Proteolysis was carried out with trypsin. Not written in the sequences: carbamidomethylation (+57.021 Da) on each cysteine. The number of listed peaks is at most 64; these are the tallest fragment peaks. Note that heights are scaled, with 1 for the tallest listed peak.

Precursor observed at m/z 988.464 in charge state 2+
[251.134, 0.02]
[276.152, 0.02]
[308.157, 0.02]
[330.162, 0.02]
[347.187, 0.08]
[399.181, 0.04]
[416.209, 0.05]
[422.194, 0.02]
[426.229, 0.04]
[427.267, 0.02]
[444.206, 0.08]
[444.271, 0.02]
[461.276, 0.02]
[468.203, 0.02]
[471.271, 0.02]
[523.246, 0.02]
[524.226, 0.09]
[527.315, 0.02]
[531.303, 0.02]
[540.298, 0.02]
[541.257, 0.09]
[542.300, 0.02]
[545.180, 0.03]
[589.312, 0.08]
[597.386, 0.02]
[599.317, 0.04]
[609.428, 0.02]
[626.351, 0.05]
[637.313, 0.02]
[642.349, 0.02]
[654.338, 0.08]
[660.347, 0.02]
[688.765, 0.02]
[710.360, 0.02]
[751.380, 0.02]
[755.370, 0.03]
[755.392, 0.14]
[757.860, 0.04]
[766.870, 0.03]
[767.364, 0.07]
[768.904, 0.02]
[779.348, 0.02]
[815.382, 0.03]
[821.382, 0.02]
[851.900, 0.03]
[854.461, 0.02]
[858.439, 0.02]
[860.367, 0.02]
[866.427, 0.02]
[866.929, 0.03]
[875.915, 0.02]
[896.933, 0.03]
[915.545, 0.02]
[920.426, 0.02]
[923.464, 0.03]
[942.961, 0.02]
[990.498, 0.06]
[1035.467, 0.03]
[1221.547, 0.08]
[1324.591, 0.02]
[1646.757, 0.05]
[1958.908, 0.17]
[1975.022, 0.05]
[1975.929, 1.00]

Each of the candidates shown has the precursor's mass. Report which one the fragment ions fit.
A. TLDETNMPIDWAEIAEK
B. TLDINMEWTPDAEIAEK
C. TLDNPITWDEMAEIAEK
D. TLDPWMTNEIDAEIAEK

C fits best. In terms of matched b and y ions, the counts are 6 for A, 6 for B, 14 for C and 6 for D.

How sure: 99%
Ion assignments:
b7	755.392
b5-NH3	524.226
b5	541.257
b6	654.338
y3	347.187
y5	589.312
b4	444.206
y10	1221.547
y14	1646.757
a4	416.209
internal NPIT	426.229
y13-H2O²⁺	757.860
y9	1035.467
y13²⁺	766.870
b8-H2O	923.464
y14-NH3²⁺	815.382
b3	330.162
y6	660.347
b5-H2O	523.246
b6-NH3	637.313
y8	920.426
y2	276.152
y6-H2O	642.349